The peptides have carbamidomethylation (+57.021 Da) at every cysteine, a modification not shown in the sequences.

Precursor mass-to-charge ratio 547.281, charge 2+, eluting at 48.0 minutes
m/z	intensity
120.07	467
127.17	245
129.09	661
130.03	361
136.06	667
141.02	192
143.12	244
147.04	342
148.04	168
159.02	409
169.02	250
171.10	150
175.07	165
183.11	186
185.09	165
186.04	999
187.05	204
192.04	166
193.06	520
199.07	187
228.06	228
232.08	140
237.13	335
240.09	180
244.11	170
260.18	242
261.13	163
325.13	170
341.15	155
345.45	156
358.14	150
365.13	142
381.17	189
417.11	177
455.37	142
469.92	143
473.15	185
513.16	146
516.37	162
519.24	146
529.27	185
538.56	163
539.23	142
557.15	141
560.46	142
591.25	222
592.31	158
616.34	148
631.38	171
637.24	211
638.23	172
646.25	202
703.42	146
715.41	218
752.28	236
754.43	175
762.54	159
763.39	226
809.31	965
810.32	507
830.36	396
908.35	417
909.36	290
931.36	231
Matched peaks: y1 +K 147.04; y2 +L 260.18; y5 +TFE 637.24; y6 +D 752.28; y7 +G 809.31; y8 +V 908.35; b2 +AN 186.04; y1-H2O 129.09; y4-NH3 519.24; b2-NH3 169.02; b4-NH3 325.13; immonium F 120.07; y7 M+1 810.32; y8 M+1 909.36
Best match: ANVGDTFELK
Estimated confidence: 99%
Also possible: none
PTMs: none; Elemental formula: C48H76N12O17; Monoisotopic mass: 1092.5451 Da; Bonds covered: 6 of 9; From protein: Neural cell adhesion molecule 1-like (A0A913XXA0); Position in protein: 317-326; Taxon: Exaiptasia diaphana; Measured neutral mass: 1092.547 Da; Order taken from the database: A1-N2, T6-E8

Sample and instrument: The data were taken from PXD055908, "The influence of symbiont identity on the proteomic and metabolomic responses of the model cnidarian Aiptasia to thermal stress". Sample organism: Exaiptasia diaphana. Sample conditions: material: host tissue fraction (symbionts removed). The protease used was trypsin. MS2 spectra: HCD, acquired on Orbitrap Fusion Lumos. Expect fragment mass errors of up to 0.5 m/z.